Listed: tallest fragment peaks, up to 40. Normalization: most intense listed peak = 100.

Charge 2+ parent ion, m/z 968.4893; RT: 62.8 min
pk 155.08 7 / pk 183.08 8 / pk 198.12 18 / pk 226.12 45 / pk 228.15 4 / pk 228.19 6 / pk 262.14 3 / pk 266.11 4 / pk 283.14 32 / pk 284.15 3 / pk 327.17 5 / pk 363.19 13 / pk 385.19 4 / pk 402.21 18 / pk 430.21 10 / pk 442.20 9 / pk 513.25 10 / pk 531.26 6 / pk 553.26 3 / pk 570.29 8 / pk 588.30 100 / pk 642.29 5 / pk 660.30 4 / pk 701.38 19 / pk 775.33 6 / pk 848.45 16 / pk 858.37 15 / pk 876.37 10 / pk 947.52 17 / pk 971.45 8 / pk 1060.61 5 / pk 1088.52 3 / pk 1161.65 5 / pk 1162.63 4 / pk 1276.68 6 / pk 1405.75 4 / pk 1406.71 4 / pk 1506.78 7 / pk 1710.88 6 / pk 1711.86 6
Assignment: [Delta:H(2)C(2)]-AQGFTEDTIVFLPQTDK
Confidence: fairly confident, 85%
Error: +0.8 ppm; Bond coverage: 13 of 16; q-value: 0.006; From protein: Prostaglandin-H2 D-isomerase (PTGDS, P41222); Location: 169-185; Taxon: Homo sapiens; Residues the ladder does not order: A1-Q2, P13-Q14, D16-K17
Fragment assignments: y2 (262.14) | y3 (363.19) | y5 (588.30) | y6 (701.38) | y7 (848.45) | y8 (947.52) | y9 (1060.61) | y10 (1161.65) | y11 (1276.68) | y13 (1506.78) | b2 (226.12) | b3 (283.14) | b4 (430.21) | b5 (531.26) | b6 (660.30) | b7 (775.33) | b8 (876.37) | b10 (1088.52) | y5-18 (570.29) | b3-17 (266.11) | b5-18 (513.25) | b6-18 (642.29) | b8-18 (858.37) | b9-18 (971.45) | a2 (198.12) | a4 (402.21) | internal-PQT (327.17) | internal-PQTD (442.20)

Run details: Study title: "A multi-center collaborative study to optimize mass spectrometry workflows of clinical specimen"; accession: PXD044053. Source organism: Homo sapiens. The digesting enzyme was trypsin. The peptide ions were fragmented by HCD.